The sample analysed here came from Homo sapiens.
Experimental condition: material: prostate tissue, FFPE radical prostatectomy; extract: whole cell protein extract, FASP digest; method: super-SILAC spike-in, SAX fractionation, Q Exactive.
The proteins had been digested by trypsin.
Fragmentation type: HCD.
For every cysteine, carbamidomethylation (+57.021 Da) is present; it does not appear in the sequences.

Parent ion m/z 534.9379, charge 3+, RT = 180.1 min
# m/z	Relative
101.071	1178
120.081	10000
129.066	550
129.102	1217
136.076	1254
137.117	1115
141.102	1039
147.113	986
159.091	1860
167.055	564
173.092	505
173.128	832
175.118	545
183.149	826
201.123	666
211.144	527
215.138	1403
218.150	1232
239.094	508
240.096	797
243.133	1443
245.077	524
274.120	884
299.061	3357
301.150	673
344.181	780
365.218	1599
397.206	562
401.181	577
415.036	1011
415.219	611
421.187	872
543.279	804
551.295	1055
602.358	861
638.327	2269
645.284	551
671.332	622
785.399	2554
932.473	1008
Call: IETAQQFFSWFAK
Certainty: 0.99
Explained intensity: 69%; Source protein: Conserved oligomeric Golgi complex subunit 3 (COG3, Q96JB2); Location: 102-114; Residues the ladder does not order: I1-E2
Matched peaks: 101.07 = Q immonium; 120.08 = F immonium; 129.10 = y1-H2O; 147.11 = y1; 159.09 = W immonium; 173.09 = internal TA; 201.12 = y2-NH3; 215.14 = a2; 218.15 = y2; 243.13 = b2; 274.12 = internal SW; 301.15 = internal TAQ; 344.18 = b3; 365.22 = y3; 397.21 = b4-H2O; 415.22 = b4; 421.19 = internal FSW; 543.28 = b5; 551.30 = y4; 638.33 = y5; 671.33 = b6; 785.40 = y6; 932.47 = y7